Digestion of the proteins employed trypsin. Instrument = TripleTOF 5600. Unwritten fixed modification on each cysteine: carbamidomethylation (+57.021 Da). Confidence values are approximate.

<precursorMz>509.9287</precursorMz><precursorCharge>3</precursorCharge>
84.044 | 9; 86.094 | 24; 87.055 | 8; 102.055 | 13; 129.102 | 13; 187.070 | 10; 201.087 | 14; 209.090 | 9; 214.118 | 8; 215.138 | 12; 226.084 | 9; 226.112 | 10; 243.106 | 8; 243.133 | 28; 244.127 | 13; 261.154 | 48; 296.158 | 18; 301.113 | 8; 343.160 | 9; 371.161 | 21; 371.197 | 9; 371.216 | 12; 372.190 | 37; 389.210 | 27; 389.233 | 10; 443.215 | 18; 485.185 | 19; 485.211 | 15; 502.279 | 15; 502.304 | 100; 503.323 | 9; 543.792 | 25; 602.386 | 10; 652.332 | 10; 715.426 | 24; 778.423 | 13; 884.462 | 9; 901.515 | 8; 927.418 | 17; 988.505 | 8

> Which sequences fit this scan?
EALEPSGENVIQNK, very strong, 99%

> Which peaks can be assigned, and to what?
261.154  y2
389.210  y3
502.304  y4
988.505  y9
201.087  b2
443.215  b4
927.418  b9
129.102  y1-18
244.127  y2-17
372.190  y3-17
884.462  y8-17
296.158  b3-18
102.055  a1
187.070  internal GE
214.118  internal NV
215.138  internal LE-28
243.133  internal LE
301.113  internal GEN
343.160  internal ENV
84.044  imm E-18
86.094  imm L/I
87.055  imm N

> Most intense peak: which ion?
That's y4 at m/z 502.304, in other words the last 4 residues (IQNK), charge 1+.